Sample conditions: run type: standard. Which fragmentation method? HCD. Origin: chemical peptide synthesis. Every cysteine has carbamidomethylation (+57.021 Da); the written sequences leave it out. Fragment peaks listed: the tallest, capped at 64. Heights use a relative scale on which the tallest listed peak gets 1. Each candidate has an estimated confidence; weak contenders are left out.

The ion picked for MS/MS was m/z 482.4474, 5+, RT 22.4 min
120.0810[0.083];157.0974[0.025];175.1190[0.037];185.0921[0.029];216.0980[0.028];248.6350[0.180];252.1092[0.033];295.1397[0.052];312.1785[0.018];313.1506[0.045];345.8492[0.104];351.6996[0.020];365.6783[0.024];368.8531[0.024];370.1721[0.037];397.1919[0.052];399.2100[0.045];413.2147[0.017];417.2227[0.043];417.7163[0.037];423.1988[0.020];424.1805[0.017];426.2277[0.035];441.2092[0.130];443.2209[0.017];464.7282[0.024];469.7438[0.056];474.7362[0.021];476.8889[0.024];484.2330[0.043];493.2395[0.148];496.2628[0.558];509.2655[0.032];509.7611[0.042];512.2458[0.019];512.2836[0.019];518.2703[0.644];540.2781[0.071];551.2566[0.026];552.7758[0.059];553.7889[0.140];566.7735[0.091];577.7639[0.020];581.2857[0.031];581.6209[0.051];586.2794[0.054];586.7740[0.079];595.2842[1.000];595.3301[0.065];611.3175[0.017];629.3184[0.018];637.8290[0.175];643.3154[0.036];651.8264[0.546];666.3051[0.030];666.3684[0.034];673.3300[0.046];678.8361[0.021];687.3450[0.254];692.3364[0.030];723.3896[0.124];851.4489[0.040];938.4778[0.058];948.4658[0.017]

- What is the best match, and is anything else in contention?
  {"NHGRAHGPTGFGLAPSQGAVPSHR": "99%"}

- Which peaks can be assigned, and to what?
  imm(F) 120.0810 | internal PS-CO 157.0974 | y1 175.1190 | internal PS 185.0921 | internal SQ 216.0980 | y4++ 248.6350 | b2 252.1092 | internal PSQ-H2O 295.1397 | y2 312.1785 | internal PSQ 313.1506 | y10+++ 345.8492 | b7++ 365.6783 | internal PSQG 370.1721 | b12+++ 397.1919 | y3 399.2100 | y8-H2O++ 417.2227 | y8-NH3++ 417.7163 | y8++ 426.2277 | internal PSQGA 441.2092 | b9++ 464.7282 | y9++ 469.7438 | b10-H2O++ 484.2330 | b10++ 493.2395 | y4 496.2628 | y10-H2O++ 509.2655 | y10-NH3++ 509.7611 | y10++ 518.2703 | internal PSQGAV 540.2781 | y11++ 553.7889 | b11++ 566.7735 | b18+++ 581.6209 | b12-H2O++ 586.2794 | b12-NH3++ 586.7740 | b12++ 595.2842 | y5 595.3301 | b13-NH3++ 643.3154 | b13++ 651.8264 | y6 666.3684 | b6 673.3300 | b14-NH3++ 678.8361 | b14++ 687.3450 | y7 723.3896 | y8 851.4489 | y9 938.4778 | b20-NH3++ 948.4658

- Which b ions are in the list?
  b2, b6, b7, b9, b10, b11, b12, b13, b14 and b18.

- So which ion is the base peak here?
  The peak at m/z 595.2842 belongs to b12++, i.e. the first 12 residues (NHGRAHGPTGFG), charge 2+.